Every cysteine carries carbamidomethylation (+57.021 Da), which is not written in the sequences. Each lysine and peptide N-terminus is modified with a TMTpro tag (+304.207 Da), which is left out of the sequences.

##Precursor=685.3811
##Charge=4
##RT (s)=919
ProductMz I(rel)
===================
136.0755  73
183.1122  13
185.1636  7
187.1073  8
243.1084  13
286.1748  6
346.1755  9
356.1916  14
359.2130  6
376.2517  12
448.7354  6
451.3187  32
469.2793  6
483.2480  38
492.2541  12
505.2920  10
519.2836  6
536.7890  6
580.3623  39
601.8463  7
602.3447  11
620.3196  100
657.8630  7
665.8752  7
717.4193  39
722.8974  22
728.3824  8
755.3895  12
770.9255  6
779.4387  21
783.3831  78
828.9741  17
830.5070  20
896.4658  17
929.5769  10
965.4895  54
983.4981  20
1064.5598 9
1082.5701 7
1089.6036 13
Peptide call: AEDYLSVVLNQLCVLHEK, 99%
Mods: only the fixed ones | Molecular formula: C110[13C]14H202N26[15N]4O36S | Theoretical neutral mass: 2737.4970 Da | Protein match: Albumin (ALB, P02768) | Location: 473-490 | Neutral mass: 2737.495 Da | Specificity: one end was not made by the enzyme | Order taken from the database: none
Marked peaks: imm(Y) (136.0755) | internal SV (187.1073) | internal NQ (243.1084) | internal SVV (286.1748) | internal LNQ (356.1916) | y3^2 (359.2130) | b1 (376.2517) | y1 (451.3187) | internal LNQL (469.2793) | b2 (505.2920) | y6-17^2 (536.7890) | y2 (580.3623) | y7^2 (601.8463) | y7^2 13C (602.3447) | b3 (620.3196) | y8^2 (665.8752) | y3 (717.4193) | y9^2 (722.8974) | a4 (755.3895) | y10-17^2 (770.9255) | y10^2 (779.4387) | b4 (783.3831) | y11^2 (828.9741) | y4 (830.5070) | b5 (896.4658) | y5 (929.5769) | b6-18 (965.4895) | b6 (983.4981) | b7-18 (1064.5598) | b7 (1082.5701) | y6 (1089.6036)

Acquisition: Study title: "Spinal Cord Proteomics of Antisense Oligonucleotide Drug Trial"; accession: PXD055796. Sample: Homo sapiens. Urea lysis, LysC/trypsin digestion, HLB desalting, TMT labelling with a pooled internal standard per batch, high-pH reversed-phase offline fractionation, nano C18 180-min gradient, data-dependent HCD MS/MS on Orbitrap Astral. Conditions of this sample: run type: fraction series; material: spinal cord tissue; extract: high-pH reversed-phase peptide fraction; fraction: 24. For digestion, trypsin was used. Setup: Orbitrap Astral, HCD.